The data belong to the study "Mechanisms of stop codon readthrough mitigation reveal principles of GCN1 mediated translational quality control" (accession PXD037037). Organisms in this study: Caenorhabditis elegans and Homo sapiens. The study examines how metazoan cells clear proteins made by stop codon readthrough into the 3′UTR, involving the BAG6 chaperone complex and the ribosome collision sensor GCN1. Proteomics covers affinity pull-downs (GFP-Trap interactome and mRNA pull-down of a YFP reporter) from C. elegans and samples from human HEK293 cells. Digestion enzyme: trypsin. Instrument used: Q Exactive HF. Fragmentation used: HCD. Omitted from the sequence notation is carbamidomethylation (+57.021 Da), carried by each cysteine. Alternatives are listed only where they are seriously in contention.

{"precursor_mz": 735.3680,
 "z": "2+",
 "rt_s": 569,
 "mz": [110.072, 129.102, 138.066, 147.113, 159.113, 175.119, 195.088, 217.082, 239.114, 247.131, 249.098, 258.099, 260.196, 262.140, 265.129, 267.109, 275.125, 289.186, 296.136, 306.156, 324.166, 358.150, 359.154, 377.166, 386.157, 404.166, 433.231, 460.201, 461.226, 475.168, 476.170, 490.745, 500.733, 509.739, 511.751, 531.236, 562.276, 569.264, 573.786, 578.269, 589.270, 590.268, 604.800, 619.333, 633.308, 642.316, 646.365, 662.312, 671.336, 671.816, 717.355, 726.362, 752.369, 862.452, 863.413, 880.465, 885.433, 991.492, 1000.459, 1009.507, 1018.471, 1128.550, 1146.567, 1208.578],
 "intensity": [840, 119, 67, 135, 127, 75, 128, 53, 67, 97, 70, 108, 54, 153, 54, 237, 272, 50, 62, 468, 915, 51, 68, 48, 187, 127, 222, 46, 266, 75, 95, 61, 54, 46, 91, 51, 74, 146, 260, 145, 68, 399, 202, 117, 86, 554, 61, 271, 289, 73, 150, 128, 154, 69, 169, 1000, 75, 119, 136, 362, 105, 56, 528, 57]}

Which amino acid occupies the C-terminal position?
Lysine, symbol K.

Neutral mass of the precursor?
The neutral mass is 1468.721 Da, from (m/z − 1.00728) × 2.

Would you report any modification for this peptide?
No.

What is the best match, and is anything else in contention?
SVHHEPHRLDDK
Probability: 0.99
Competing matches: -

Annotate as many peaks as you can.
110.072 imm(H), 129.102 y1-H2O, 147.113 y1, 159.113 a2, 239.114 int. HE-CO, 247.131 int. HH-CO, 249.098 int. HE-H2O, 262.140 y2, 267.109 int. HE, 275.125 int. HH, 306.156 b3-H2O, 324.166 b3, 359.154 y3-H2O, 377.166 y3, 386.157 int. HHE-H2O, 404.166 int. HHE, 433.231 a4, 461.226 b4, 490.745 b8 2+, 562.276 a5, 573.786 y9 2+, 590.268 b5, 604.800 b10 2+, 619.333 int. PHRLD, 633.308 y10-H2O 2+, 642.316 y10 2+, 662.312 b11 2+, 726.362 precursor-H2O 2+, 862.452 y7-H2O, 880.465 y7, 991.492 y8-H2O, 1009.507 y8, 1128.550 y9-H2O, 1146.567 y9

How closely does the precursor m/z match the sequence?
m/z calculated: 735.3658. Resulting error: +2.9 ppm.